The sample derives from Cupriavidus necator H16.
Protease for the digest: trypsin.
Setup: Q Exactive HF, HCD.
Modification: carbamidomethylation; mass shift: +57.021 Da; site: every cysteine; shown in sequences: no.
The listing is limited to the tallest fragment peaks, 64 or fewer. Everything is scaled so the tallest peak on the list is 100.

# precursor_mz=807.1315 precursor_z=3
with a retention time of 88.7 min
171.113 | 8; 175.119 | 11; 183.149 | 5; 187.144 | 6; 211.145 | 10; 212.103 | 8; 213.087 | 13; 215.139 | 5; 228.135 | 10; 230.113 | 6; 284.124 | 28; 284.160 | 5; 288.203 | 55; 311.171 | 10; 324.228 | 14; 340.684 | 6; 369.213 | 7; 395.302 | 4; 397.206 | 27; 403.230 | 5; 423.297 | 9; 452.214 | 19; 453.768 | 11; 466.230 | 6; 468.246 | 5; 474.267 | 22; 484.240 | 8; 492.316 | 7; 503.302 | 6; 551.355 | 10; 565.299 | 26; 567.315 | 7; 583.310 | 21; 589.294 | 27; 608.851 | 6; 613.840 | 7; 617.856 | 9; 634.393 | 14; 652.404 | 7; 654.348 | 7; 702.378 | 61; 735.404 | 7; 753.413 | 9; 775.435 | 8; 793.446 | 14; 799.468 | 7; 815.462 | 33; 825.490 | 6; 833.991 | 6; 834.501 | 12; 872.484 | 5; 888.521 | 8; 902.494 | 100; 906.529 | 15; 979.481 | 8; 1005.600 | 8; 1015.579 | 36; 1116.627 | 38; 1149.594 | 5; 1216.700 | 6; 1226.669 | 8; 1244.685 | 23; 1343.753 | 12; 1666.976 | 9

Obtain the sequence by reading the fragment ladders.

The precursor has m/z 807.1315 and charge 3+, which gives a neutral mass of 2418.373 Da.

y series, read from the C-terminus, starting from water plus a proton (19.018):
y1 175.119: +156.101 = R
y2 288.203: +113.084 = L/I
y3 403.230: +115.027 = D
y4 474.267: +71.037 = A
y5 589.294: +115.027 = D
y6 702.378: +113.084 = L/I
y7 815.462: +113.084 = L/I
y8 902.494: +87.032 = S
y9 1015.579: +113.085 = L/I
y10 1116.627: +101.048 = T
y11 1244.685: +128.058 = Q
y12 1343.753: +99.068 = V
y ion 1666.976: +323.223 = a stretch that the mass alone does not identify
How far from the last y ion to MH+? 752.40 = a stretch that the mass alone does not identify

b-ion ladder, read starting at the N-terminus, from a single proton (1.007):
b2 171.113: +170.106 = a gap that could be A + V, or G + L/I
b ion 567.315: +396.202 = a stretch that the mass alone does not identify
b ion 654.348: +87.033 = S
b ion 753.413: +99.065 = V

Reading, N- to C-terminus: (170.106 Da)(396.202 Da)SV(323.223 Da)VQTLSLLDADLR (unresolved stretches are given as masses). Leu and Ile weigh the same, so both are written L.

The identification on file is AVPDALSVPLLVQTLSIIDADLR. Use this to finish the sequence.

AV accounts for the 170.106 gap (calc. 170.106).
PDAL accounts for the 396.202 gap (calc. 396.201).
PLL accounts for the 323.223 gap (calc. 323.221).
Calculated mass 2418.373 Da; observed 2418.373 Da.

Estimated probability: 0.99
Labelled peaks:
171.113  b2
175.119  y1
183.149  internal PL-CO
187.144  internal TL-CO
211.145  internal PL
212.103  internal QT-H2O
213.087  internal PD
215.139  internal TL
228.135  internal VQ
230.113  internal QT
284.124  internal PDA
284.160  internal SVP
288.203  y2
324.228  internal PLL
397.206  internal PDAL
403.230  y3
423.297  internal VPLL
474.267  y4
484.240  internal PDALS
551.355  internal PLLVQ
567.315  b6
583.310  internal PDALSV
589.294  y5
613.840  y11-H2O²⁺
652.404  internal PLLVQT
654.348  b7
702.378  y6
735.404  b8-H2O
753.413  b8
815.462  y7
833.991  y15²⁺
902.494  y8
1015.579  y9
1116.627  y10
1226.669  y11-H2O
1244.685  y11
1343.753  y12
1666.976  y15